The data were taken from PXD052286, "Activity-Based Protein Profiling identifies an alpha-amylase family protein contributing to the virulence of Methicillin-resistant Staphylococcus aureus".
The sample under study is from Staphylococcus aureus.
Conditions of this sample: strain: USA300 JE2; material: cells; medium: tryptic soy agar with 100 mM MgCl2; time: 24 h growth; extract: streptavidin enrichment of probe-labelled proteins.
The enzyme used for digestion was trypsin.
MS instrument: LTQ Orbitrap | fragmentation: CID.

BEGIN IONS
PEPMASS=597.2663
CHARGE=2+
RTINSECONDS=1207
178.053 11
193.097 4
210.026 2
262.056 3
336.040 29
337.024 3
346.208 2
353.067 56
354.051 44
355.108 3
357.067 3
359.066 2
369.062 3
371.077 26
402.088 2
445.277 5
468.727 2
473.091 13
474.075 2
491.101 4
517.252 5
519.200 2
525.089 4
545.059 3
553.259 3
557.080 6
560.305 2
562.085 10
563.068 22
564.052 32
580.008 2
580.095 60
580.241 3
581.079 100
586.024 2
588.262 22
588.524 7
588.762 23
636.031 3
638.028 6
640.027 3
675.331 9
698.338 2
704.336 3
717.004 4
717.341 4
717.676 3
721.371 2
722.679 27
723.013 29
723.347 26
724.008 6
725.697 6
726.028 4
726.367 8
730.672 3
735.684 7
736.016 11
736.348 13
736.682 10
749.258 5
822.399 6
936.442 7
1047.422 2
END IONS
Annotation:
346.208 y3
445.277 y4
560.305 y5
675.331 y6
822.399 y7
936.442 y8
468.727 y8++
517.252 y9++
519.200 b4
749.258 b6
1047.422 b9
355.108 b3-NH3
588.262 p-H2O++
588.762 p-H2O++ iso1
Candidate sequences: {"C[Carbamidomethyl]PNFDDVAQK": 0.90}
Mods: carbamidomethylation on C1 | Precursor mass error: -0.2 ppm | Intensity explained: 13% | Precursor neutral mass: 1192.518 Da